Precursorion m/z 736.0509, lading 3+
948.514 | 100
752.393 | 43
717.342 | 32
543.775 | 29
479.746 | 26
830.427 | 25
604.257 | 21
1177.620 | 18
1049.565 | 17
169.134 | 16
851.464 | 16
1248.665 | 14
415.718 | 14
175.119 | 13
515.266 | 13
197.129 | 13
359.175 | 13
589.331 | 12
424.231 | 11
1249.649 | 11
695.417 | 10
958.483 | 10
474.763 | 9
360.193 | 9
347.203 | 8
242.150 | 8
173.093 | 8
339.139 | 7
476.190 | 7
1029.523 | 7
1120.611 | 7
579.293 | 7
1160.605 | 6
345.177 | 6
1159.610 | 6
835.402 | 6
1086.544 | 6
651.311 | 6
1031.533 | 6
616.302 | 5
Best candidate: SNHHGALIQAGATPVYLEATR [50%]; or SNHHGALLQAGATPVYLETAR [40%]
Observed mass: 2205.131 Da
What each peak is under the best match: 175.12 y1, 347.20 y3, 589.33 y5, 752.39 y6, 851.46 y7, 948.51 y8, 474.76 y8++, 1049.57 y9, 1177.62 y11, 1248.67 y12, 339.14 b3, 604.26 b6, 717.34 b7, 359.18 b7++, 830.43 b8, 415.72 b8++, 958.48 b9, 479.75 b9++, 1029.52 b10, 515.27 b10++, 1086.54 b11, 543.78 b11++, 579.29 b12++, 1159.61 y11-H2O, 1160.61 y11-NH3, 169.13 int(PV-CO), 173.09 int(AT), 197.13 int(PV), 242.15 int(IQ), 360.19 int(PVY)

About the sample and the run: Source organism: Salmonella enterica subsp. enterica serovar Cerro. Pull-down of proteins from Salmonella enterica serovar Cerro 87 lysate using biotinylated DNA probes with or without phosphorothioate (PT) modification. The design compares proteins bound to the PT-modified probe (B12) with those bound to the non-PT probe (B34), which has the same sequence. Proteolysis: trypsin. Instrument = Q Exactive.